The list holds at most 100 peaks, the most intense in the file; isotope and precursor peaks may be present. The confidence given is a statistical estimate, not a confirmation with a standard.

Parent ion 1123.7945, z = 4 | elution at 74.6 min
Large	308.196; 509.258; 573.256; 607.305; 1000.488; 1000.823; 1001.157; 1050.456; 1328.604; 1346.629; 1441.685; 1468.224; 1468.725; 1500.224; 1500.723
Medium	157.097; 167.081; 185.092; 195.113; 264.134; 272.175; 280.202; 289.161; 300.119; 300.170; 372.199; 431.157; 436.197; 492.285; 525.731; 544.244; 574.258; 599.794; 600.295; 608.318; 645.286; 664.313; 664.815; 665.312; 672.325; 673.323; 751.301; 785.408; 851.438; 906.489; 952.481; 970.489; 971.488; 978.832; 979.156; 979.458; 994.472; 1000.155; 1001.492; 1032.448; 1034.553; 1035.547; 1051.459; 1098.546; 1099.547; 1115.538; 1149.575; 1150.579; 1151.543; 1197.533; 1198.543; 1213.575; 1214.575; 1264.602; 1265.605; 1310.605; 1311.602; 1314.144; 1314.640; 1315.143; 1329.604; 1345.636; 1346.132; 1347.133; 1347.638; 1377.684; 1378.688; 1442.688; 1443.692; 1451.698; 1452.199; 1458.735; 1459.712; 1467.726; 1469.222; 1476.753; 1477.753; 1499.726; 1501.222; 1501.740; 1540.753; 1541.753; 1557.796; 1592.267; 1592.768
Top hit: LWESM[Oxidation]STQAFLPSPPLPSDMLTYTELVLDDQGQLVHM[Oxidation]NR
Assignment confidence: secure, 99%
Next best: -
Chemical formula: C198H307N49O64S3; Monoisotopic mass: 4491.1437 Da; Matched intensity: 63%; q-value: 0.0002; Species: Homo sapiens; Measured neutral mass: 4491.149 Da; Stretches of unproven order: L1-W2, E3-A9, P12-S13, P14-L26, G32-Q33, N38-R39
Peak identities: 289.161 is y2, 436.197 is y3, 573.256 is y4, 672.325 is y5, 785.408 is y6, 970.489 is y8, 1098.546 is y9, 1213.575 is y10, 1328.604 is y11, 1441.685 is y12, 1540.753 is y13, 1499.726 is y26 2+, 1000.155 is y26 3+, 300.170 is b2, 1050.456 is b9, 1197.533 is b10, 1310.605 is b11, 372.199 is y3-CH4SO, 509.258 is y4-CH4SO, 906.489 is y8-CH4SO, 1034.553 is y9-CH4SO, 1149.575 is y10-CH4SO, 1264.602 is y11-CH4SO, 1377.684 is y12-CH4SO, 1476.753 is y13-CH4SO, 1032.448 is b9-H2O, 272.175 is a2, 300.119 is internal PSD, 308.196 is internal PPL, 431.157 is internal PSDM, 492.285 is internal PSPPL, 544.244 is internal PSDML, 607.305 is internal PPLPSD, 645.286 is internal PSDMLT, 574.258 is y4 iso1, 673.323 is y5 iso1, 971.488 is y8 iso1, 1000.488 is y26 3+ iso1, 1000.823 is y26 3+ iso2, 1001.157 is y26 3+ iso3, 1051.459 is b9 iso1, 1099.547 is y9 iso1, 1150.579 is y10-CH4SO iso1, 1198.543 is b10 iso1, 1214.575 is y10 iso1, 1265.605 is y11-CH4SO iso1, 1311.602 is b11 iso1, 1329.604 is y11 iso1, 1378.688 is y12-CH4SO iso1, 1442.688 is y12 iso1, 1443.692 is y12 iso2, 1477.753 is y13-CH4SO iso1, 1500.224 is y26 2+ iso1, 1500.723 is y26 2+ iso2, 1501.222 is y26 2+ iso3, 1541.753 is y13 iso1

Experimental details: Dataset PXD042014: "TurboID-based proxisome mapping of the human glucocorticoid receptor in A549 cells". The sample was obtained from Homo sapiens. Experimental condition: strain: A549; material: cells; extract: streptavidin pull-down of biotinylated proteins. Cleavage enzyme: trypsin. Spectra were recorded on Q Exactive HF using HCD fragmentation.